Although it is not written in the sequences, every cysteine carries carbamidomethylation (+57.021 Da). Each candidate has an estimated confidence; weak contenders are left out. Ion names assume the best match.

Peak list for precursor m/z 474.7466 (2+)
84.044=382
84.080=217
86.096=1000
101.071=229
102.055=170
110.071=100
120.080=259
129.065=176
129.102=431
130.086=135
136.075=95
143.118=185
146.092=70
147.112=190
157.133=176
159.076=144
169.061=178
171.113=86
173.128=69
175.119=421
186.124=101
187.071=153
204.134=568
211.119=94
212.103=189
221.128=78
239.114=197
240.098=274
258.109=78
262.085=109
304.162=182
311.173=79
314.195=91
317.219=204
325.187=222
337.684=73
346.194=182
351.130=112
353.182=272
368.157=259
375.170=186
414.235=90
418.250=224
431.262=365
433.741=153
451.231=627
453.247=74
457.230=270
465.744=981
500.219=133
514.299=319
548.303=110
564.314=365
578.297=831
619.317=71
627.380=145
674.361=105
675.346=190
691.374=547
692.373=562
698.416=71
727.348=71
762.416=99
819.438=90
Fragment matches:
84.044	imm. E-H2O
84.080	imm. K-NH3
86.096	imm. L/I
101.071	internal GA-CO
102.055	a1
129.065	internal GA
129.102	y1-H2O
130.086	y1-NH3
143.118	internal LG-CO
147.112	y1
159.076	a2
169.061	b2-H2O
171.113	internal LG
186.124	y2-H2O
187.071	b2
204.134	y2
240.098	b3-H2O
258.109	b3
262.085	internal M(ox)N
314.195	y6-CH4SO 2+
317.219	y3
337.684	y6-NH3 2+
346.194	y6 2+
353.182	b4-H2O
375.170	internal LM(ox)N
414.235	y4-NH3
431.262	y4
465.744	prec-H2O 2+
500.219	b5-H2O
514.299	y5-CH4SO
578.297	y5
627.380	y6-CH4SO
674.361	y6-NH3
691.374	y6
698.416	y7-CH4SO
727.348	b7-H2O
762.416	y7
819.438	y8
Interpretation: EGALM(ox)NLGK
Confidence: near certain, 99%
Other contenders: none found
Modifications: oxidation on M5
Elemental formula: C39H69N11O14S
Theoretical neutral mass: 947.4746 Da
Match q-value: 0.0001
Protein's organism: Toxoplasma gondii
Observed mass: 947.479 Da
Order taken from the database: none

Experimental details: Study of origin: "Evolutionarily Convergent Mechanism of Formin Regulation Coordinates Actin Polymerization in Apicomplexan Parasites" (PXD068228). Source species: Toxoplasma gondii ME49. Experimental condition: strain: ME49; extract: in-gel tryptic digest. The protease used was trypsin. The measurements were made on Orbitrap Eclipse.